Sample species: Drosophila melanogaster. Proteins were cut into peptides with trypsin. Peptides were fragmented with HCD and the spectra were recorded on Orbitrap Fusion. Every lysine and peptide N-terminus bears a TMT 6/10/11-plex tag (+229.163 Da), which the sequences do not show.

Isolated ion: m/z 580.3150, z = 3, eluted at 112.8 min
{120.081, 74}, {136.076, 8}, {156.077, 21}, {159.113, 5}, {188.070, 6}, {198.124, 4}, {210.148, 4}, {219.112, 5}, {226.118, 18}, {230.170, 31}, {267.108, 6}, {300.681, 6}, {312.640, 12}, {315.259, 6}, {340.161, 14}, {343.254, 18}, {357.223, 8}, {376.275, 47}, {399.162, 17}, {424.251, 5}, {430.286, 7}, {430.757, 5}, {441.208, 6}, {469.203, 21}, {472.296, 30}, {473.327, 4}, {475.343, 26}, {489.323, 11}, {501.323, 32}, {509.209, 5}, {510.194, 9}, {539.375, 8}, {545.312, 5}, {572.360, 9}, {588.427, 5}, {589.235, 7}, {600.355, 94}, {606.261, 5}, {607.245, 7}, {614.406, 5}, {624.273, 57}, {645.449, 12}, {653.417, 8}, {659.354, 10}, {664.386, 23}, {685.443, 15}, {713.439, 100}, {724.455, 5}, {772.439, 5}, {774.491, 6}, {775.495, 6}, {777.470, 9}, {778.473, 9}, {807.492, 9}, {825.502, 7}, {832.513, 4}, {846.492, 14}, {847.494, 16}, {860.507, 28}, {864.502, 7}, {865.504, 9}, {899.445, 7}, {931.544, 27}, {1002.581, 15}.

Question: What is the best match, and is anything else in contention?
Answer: {"LEQLFAALPQNEH": "99%"}

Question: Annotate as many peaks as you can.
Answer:
mz,ion
120.081,imm. F
156.077,y1
198.124,PQ-CO internal
219.112,FA internal
226.118,PQ internal
230.170,cleaved tag
267.108,y2-H2O
312.640,y5(2+)
315.259,a1
340.161,PQN internal
343.254,b1
399.162,y3
469.203,PQNE internal
472.296,b2
509.209,y4-H2O
510.194,y4-NH3
572.360,a3
600.355,b3
606.261,y5-H2O
607.245,y5-NH3
624.273,y5
685.443,a4
713.439,b4
832.513,a5
860.507,b5
931.544,b6
1002.581,b7

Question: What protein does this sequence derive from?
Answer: Tropomodulin, isoform N (tmod, A0A0B4K6N4), residues 303 to 315 (not unique: other genes encoding it, 3).

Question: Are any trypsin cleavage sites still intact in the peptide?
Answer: The peptide contains none.

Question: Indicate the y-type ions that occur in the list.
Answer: y1, y3 and y5.

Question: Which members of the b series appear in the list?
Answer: b1, b2, b3, b4, b5, b6 and b7.